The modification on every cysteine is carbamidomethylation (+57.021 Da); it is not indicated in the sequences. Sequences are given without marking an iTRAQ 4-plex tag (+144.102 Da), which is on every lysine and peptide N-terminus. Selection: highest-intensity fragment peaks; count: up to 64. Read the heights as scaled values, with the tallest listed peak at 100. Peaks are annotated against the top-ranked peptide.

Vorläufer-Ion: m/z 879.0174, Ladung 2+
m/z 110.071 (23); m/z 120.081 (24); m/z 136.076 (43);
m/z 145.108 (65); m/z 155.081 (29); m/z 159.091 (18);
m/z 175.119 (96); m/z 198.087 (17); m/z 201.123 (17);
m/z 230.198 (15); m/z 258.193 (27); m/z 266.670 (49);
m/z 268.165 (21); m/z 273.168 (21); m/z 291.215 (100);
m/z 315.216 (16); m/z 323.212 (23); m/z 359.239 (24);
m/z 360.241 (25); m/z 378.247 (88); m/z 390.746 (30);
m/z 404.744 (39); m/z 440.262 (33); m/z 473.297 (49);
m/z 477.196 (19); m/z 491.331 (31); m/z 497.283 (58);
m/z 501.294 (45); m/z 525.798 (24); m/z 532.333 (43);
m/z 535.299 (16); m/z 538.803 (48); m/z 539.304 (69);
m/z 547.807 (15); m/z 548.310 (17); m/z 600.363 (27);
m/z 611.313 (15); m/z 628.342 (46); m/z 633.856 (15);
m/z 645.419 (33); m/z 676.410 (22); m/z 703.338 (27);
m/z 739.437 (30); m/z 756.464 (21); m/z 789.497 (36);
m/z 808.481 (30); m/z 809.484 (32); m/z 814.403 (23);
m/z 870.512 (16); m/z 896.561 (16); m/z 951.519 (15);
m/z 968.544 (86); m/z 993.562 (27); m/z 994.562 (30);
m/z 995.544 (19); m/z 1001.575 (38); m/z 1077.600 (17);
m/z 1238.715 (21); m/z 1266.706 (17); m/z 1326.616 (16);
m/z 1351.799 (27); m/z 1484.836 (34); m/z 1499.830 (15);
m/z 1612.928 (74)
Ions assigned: 291.215 y1; 378.247 y2; 968.544 b7; 145.108 tag ion; 473.297 a3; 501.294 b3; 1001.575 y8; 789.497 y6; 491.331 y3; 739.437 b5-NH3; 258.193 b1; 600.363 b4; 676.410 y5; 756.464 b5; 1238.715 a10; 159.091 imm W; 1266.706 b10; 870.512 prec-NH3(2+); 315.216 b2; 633.856 b10(2+); 230.198 a1; 951.519 b7-NH3
Candidate: LGWVRPDLGQLSK [0.99]
PTMs: only the fixed ones
Formula: C75[13C]6H133N21[15N]2O20
Error: -2.1 ppm
Explained intensity: 38%
Measured neutral mass: 1756.020 Da
Order not shown by the fragments: P6-D7, G9-Q10

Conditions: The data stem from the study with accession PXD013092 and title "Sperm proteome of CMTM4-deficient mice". The sample is from Mus musculus. Sample details: material: sperm; itraq mix: Cmtm4 knockout and wild type. Proteolysis was carried out with trypsin. The mass spectrometer was Q Exactive.